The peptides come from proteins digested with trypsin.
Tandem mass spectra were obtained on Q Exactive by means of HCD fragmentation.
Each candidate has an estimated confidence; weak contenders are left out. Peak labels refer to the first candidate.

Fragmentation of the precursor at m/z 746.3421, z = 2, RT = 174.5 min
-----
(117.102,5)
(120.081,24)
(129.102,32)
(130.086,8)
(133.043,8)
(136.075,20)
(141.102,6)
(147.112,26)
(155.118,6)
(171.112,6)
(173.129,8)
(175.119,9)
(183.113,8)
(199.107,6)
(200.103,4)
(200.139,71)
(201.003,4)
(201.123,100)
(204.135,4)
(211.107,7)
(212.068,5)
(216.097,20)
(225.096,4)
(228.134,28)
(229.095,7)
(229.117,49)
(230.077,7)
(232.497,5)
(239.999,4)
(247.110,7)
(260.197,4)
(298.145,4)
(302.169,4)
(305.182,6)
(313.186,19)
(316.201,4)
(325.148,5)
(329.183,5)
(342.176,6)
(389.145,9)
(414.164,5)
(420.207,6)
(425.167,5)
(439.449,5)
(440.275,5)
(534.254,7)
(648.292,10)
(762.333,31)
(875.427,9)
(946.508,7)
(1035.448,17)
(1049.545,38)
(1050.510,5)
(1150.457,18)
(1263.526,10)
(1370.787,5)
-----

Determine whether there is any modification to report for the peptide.
Yes; carbamidomethylation on C5.

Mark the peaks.
y(1)-H2O = 129.102, y(1)-NH3 = 130.086, Imm-C(cam) = 133.043, y(1) = 147.112, a(2) = 201.123, y(2) = 204.135, b(2)-H2O = 211.107, b(2) = 229.117, y(3) = 305.182, internal INN = 342.176, internal LDC(cam) = 389.145, y(4) = 420.207, y(5) = 534.254, y(6) = 648.292, y(7) = 762.333, y(8) = 875.427, y(9) = 1035.448

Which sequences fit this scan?
DILDC(cam)INNNDTGK [very high]

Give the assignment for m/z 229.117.
Identity of m/z 229.117: b(2) - the first 2 residues (DI), charge 1+.

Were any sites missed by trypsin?
Zero.

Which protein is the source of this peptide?
Poly [ADP-ribose] polymerase (TRIADDRAFT_23639, B3RVK2, Trichoplax adhaerens), residues 196 to 208.